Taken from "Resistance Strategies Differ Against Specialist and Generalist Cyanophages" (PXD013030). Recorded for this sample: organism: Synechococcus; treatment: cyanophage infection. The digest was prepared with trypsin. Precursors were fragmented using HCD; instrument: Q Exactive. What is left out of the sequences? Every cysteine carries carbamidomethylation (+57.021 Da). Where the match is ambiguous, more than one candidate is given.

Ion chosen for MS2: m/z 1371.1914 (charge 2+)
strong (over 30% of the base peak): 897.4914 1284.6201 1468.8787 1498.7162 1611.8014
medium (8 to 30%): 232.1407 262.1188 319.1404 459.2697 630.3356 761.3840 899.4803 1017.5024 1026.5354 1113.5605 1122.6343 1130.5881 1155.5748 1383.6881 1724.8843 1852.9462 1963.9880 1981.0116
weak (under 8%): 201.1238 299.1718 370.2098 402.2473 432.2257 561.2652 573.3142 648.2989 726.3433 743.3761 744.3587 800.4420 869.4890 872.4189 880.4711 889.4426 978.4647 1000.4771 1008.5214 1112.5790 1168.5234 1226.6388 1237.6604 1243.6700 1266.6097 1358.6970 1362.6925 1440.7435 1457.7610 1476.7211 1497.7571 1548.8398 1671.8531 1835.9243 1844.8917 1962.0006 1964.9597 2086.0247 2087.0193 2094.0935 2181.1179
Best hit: NFGIESLQQILDVEEEPGLGNGGLGR 0.99
Elemental formula: C118H189N33O42 | Precursor error: +0.5 ppm | Bonds covered: 21 of 25 | Observed mass: 2740.368 Da | Order taken from the database: N1-F2, G18-L19, G23-L24, G25-R26
Identified fragments: 232.1407 is y2 +GR | 402.2473 is y4 +GL | 459.2697 is y5 +G | 573.3142 is y6 +N | 630.3356 is y7 +G | 800.4420 is y9 +GL | 897.4914 is y10 +P | 1026.5354 is y11 +E | 1155.5748 is y12 +E | 1284.6201 is y13 +E | 1383.6881 is y14 +V | 1498.7162 is y15 +D | 1611.8014 is y16 +L | 1724.8843 is y17 +I | 1852.9462 is y18 +Q | 1981.0116 is y19 +Q | 2094.0935 is y20 +L | 2181.1179 is y21 +S | 262.1188 is b2 +NF | 319.1404 is b3 +G | 432.2257 is b4 +I | 561.2652 is b5 +E | 648.2989 is b6 +S | 761.3840 is b7 +L | 889.4426 is b8 +Q | 1017.5024 is b9 +Q | 1130.5881 is b10 +I | 1243.6700 is b11 +L | 1358.6970 is b12 +D | 1457.7610 is b13 +V | 1844.8917 is b16 +EEE | 880.4711 is y10-NH3 | 1008.5214 is y11-H2O | 1266.6097 is y13-H2O | 1835.9243 is y18-NH3 | 1963.9880 is y19-NH3 | 743.3761 is b7-H2O | 744.3587 is b7-NH3 | 872.4189 is b8-NH3 | 1000.4771 is b9-NH3 | 1112.5790 is b10-H2O | 1113.5605 is b10-NH3 | 1226.6388 is b11-NH3 | 1440.7435 is b13-NH3 | 201.1238 is internal SL | 370.2098 is internal LQQ